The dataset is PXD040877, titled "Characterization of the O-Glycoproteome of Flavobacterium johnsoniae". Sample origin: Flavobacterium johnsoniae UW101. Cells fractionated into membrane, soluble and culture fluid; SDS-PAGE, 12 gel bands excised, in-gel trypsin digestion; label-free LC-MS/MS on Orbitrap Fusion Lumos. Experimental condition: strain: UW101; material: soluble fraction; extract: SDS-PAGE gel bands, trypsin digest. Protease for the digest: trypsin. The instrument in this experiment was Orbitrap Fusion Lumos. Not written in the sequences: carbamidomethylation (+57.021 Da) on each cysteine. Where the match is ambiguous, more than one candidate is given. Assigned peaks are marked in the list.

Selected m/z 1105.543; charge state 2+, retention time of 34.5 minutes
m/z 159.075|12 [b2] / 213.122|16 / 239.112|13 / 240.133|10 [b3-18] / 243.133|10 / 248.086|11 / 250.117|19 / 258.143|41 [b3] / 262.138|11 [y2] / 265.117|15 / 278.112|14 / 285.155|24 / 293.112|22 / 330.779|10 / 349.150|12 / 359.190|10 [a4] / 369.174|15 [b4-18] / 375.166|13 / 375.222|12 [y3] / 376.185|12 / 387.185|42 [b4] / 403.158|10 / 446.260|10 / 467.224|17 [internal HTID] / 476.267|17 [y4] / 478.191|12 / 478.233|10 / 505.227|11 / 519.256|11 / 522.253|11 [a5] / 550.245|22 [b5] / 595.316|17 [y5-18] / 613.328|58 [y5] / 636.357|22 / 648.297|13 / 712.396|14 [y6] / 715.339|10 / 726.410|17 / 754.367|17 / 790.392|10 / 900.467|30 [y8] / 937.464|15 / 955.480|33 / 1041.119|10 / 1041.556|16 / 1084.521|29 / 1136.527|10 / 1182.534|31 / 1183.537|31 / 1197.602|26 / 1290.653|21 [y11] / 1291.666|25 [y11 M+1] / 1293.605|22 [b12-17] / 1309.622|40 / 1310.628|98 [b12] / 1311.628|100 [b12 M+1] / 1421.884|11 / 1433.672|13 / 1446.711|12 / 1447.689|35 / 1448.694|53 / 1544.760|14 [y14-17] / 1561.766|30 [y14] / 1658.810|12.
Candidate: TGVEYVDGVYNISTVHTIDK
Match confidence: almost certain
Intensity explained: 47% | Bond coverage: 12 of 19 | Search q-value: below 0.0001 | Observed mass: 2209.071 Da